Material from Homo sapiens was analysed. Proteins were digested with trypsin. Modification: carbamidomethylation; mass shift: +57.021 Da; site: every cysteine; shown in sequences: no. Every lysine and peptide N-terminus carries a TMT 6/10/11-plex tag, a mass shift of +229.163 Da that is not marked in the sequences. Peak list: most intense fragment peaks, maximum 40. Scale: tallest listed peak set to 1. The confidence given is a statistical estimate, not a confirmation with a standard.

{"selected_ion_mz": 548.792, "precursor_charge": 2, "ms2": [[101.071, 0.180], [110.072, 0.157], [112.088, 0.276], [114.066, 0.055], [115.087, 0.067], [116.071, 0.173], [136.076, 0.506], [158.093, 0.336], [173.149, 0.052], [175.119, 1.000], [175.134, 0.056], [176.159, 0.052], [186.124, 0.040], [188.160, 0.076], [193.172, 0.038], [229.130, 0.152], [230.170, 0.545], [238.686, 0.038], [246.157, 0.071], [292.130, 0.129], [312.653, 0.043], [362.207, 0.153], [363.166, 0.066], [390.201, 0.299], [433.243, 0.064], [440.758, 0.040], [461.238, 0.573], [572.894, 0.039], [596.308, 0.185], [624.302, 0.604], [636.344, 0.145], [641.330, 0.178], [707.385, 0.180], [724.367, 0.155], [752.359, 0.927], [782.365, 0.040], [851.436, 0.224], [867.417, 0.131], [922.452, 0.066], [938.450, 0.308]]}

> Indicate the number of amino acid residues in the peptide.
It contains 7 residues.

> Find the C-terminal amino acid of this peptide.
Residue: arginine (R).

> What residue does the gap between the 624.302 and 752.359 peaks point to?
The match is glutamine (Q): gap 128.057, residue mass 128.059.

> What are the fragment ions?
{"y1": 175.119, "y2": 246.157, "y5": 636.344, "y6": 707.385, "b1": 390.201, "b2": 461.238, "b3": 624.302, "b4": 752.359, "b5": 851.436, "y1-NH3": 158.093, "y2-NH3": 229.130, "a1": 362.207, "a2": 433.243, "a3": 596.308, "a4": 724.367, "int(YQ)": 292.130, "int(AYQ)": 363.166, "Imm-Q": 101.071, "Imm-R-NH3": 112.088, "Imm-Y": 136.076, "intact tag": 230.170}

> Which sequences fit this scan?
CAYQVAR
Confidence in the match: 0.99